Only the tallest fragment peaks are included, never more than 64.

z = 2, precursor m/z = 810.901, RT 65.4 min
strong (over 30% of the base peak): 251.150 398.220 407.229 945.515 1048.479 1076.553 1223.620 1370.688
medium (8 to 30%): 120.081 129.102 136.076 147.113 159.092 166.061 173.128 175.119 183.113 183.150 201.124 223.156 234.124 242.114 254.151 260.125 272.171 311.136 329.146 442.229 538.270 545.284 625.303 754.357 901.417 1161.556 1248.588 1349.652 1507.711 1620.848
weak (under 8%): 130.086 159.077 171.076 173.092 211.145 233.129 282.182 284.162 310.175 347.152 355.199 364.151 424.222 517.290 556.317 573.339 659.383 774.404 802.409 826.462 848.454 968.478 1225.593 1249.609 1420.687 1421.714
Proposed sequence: ISATSIFFESMPYK
P(correct): 99%
PTMs: none
Elemental formula: C76H113N15O22S
Share of listed intensity explained: 42%
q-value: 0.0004
Assignments:
ion	m/z
imm. F	120.081
y1-H2O	129.102
y1-NH3	130.086
imm. Y	136.076
y1	147.113
a2	173.128
b2-H2O	183.113
b2	201.124
internal-SAT-H2O	242.114
b3-H2O	254.151
internal-SAT	260.125
y2	310.175
b4-H2O	355.199
internal-FES	364.151
y3	407.229
b5-H2O	442.229
y4	538.270
y5	625.303
y6	754.357
y7	901.417
y8	1048.479
y9	1161.556
y10	1248.588
y11	1349.652
y12	1420.687
y13	1507.711

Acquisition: Sample species: Homo sapiens. Sample details: material: laser-microdissected glomeruli (FFPE kidney biopsy). The peptides result from digestion with trypsin.